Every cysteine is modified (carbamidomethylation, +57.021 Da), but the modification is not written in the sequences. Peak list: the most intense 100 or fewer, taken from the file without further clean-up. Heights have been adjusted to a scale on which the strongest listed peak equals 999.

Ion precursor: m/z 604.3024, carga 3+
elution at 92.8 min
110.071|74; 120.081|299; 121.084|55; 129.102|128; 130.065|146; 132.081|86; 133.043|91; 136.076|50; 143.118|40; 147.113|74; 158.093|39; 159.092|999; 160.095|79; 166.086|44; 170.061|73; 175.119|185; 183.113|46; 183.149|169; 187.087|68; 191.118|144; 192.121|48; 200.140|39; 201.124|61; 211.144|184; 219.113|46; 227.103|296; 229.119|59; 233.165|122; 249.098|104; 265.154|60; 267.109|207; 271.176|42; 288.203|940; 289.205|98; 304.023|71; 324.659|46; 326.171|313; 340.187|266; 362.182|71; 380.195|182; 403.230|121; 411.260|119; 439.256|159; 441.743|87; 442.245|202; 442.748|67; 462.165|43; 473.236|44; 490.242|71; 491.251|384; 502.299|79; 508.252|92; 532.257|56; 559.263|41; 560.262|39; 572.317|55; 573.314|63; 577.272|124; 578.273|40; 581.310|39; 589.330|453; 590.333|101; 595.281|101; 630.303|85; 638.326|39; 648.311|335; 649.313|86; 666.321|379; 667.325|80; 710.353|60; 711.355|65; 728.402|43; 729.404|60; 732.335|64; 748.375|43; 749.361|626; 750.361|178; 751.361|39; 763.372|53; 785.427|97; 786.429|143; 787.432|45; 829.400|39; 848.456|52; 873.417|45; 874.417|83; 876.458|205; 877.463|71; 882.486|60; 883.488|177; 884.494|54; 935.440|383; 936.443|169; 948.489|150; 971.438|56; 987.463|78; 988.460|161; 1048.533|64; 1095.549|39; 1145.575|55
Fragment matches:
m/z 175.119: y(1) +R
m/z 288.203: y(2) +L
m/z 403.230: y(3) +D
m/z 502.299: y(4) +V
m/z 589.330: y(5) +S
m/z 749.361: y(6) +C
m/z 935.440: y(7) +W
m/z 1048.533: y(8) +L
m/z 1145.575: y(9) +P
m/z 267.109: b(2) +EH
m/z 380.195: b(3) +I
m/z 508.252: b(4) +Q
m/z 595.281: b(5) +S
m/z 666.321: b(6) +A
m/z 763.372: b(7) +P
m/z 876.458: b(8) +L
m/z 158.093: y(1)-NH3
m/z 271.176: y(2)-NH3
m/z 732.335: y(6)-NH3
m/z 249.098: b(2)-H2O
m/z 362.182: b(3)-H2O
m/z 490.242: b(4)-H2O
m/z 577.272: b(5)-H2O
m/z 648.311: b(6)-H2O
m/z 324.659: b(6)-H2O(2+)
m/z 638.326: a(6)
m/z 183.149: internal PL-CO
m/z 201.124: internal DL-CO
m/z 211.144: internal PL
m/z 229.119: internal DL
m/z 462.165: internal CSVD
m/z 110.071: H immonium
m/z 133.043: C(cam) immonium
m/z 159.092: W immonium
m/z 160.095: W immonium isotope
m/z 289.205: y(2) isotope
m/z 578.273: b(5)-H2O isotope
m/z 590.333: y(5) isotope
m/z 649.313: b(6)-H2O isotope
m/z 667.325: b(6) isotope
m/z 750.361: y(6) isotope
m/z 751.361: y(6) 2nd isotope
m/z 877.463: b(8) isotope
m/z 936.443: y(7) isotope
Ranked matches:
1) EHIQSAPLWCSVDLR: secure
Modifications: only the fixed ones
Chemical formula: C79H123N23O24S
Monoisotopic mass: 1809.8832 Da
Precursor error: +1.2 ppm
From protein: 2-isopropylmalate synthase (leuA, A0AAI8MPV0)
Residues: 30-44
Precursor neutral mass: 1809.885 Da
Residues whose order the peaks leave open: E1-H2

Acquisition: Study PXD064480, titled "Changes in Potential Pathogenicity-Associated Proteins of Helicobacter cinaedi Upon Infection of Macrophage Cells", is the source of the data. Sample species: Helicobacter cinaedi CCUG 18818 = ATCC BAA-847. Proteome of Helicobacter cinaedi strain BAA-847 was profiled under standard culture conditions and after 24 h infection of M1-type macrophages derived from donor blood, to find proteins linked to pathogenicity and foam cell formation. Sample details: strain: ATCC BAA-847. Proteolysis: trypsin. The peptides were measured on Q Exactive HF.